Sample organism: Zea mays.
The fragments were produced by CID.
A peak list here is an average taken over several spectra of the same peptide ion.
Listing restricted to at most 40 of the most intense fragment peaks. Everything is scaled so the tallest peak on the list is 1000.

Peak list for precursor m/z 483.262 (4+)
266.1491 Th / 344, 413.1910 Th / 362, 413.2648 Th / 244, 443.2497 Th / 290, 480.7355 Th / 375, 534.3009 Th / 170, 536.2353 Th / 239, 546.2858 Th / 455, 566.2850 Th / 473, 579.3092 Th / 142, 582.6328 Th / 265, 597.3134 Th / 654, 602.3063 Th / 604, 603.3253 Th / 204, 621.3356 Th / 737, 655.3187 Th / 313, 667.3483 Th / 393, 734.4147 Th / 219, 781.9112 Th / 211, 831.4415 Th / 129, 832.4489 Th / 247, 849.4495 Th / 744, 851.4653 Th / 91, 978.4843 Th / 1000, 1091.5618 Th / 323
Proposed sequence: ALSPVELEIEDISHLHK, very high
Mods: none | Molecular formula: C86H140N22O28 | Theoretical neutral mass: 1929.0207 Da | Residues whose order the peaks leave open: A1-L2, S3-E6, L7-E8, H14-K17
Interpreted peaks:
| m/z | ion |
|---|---|
| 978.4843 | y8+ |
| 849.4495 | y7+ |
| 621.3356 | y5+ |
| 597.3134 | b6+ |
| 546.2858 | y9++ |
| 667.3483 | y11++ |
| 480.7355 | y8-H2O++ |
| 413.1910 | int. SPVE |
| 1091.5618 | y9+ |
| 582.6328 | y15+++ |
| 734.4147 | y6+ |
| 603.3253 | y5-H2O+ |
| 534.3009 | y4+ |
| 579.3092 | b6-H2O+ |
| 831.4415 | y7-H2O+ |